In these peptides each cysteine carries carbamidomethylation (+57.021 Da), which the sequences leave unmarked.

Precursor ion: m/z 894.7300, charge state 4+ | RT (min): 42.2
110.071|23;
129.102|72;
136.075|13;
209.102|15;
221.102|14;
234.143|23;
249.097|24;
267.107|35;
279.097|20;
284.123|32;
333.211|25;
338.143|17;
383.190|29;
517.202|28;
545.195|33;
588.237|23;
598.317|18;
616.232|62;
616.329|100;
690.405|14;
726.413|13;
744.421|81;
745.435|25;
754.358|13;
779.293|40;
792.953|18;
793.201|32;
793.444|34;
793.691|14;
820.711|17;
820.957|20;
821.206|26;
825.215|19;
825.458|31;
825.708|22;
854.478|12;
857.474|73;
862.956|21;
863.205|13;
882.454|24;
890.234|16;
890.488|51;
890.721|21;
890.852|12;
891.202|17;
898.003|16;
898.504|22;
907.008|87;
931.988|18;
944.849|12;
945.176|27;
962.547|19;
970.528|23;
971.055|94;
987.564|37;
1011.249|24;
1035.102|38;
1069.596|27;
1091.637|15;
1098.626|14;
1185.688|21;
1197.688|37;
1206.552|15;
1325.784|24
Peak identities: y2 at 234.143, y3 at 333.211, y6 at 616.329, y7 at 744.421, y17^2 at 857.474, y18^2 at 907.008, y19^2 at 971.055, y20^2 at 1035.102, y20^3 at 690.405, y21^2 at 1091.637, y23^2 at 1185.688, y27^3 at 987.564, y28^3 at 1011.249, y29^4 at 792.953, b2 at 279.097, b4 at 545.195, b5 at 616.232, b6 at 779.293, b9 at 1206.552, b12^2 at 754.358, b14^2 at 882.454, b15^2 at 931.988, y1-H2O at 129.102, y6-H2O at 598.317, y7-H2O at 726.413, y18-H2O^2 at 898.003, y19-NH3^2 at 962.547, a4 at 517.202, a5 at 588.237, precursor-H2O^4 at 890.234, int(HA) at 209.102, int(EH-H2O) at 249.097, int(EH) at 267.107, int(PGE) at 284.123, int(EHA) at 338.143, int(PGEV) at 383.190, immonium H at 110.071, immonium Y at 136.075, y29^4 M+1 at 793.201, precursor-H2O^4 M+1 at 890.488, y18-H2O^2 M+1 at 898.504
ID: YDEHAYKWLSTLKKVGIVRLTGASDKPGEVSK 0.90
Molecular formula: C162H259N43O48; Theoretical neutral mass: 3574.9148 Da; Bond coverage: 15 of 31; From protein: Gamma-butyrobetaine dioxygenase (BBOX1, O75936); Order taken from the database: Y1-D2, K7-L9, S10-T11, G16-D25, P27-E29, S31-K32

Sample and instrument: The analysed material came from Homo sapiens. Proteins were cut into peptides with trypsin. Tandem mass spectra were obtained by HCD.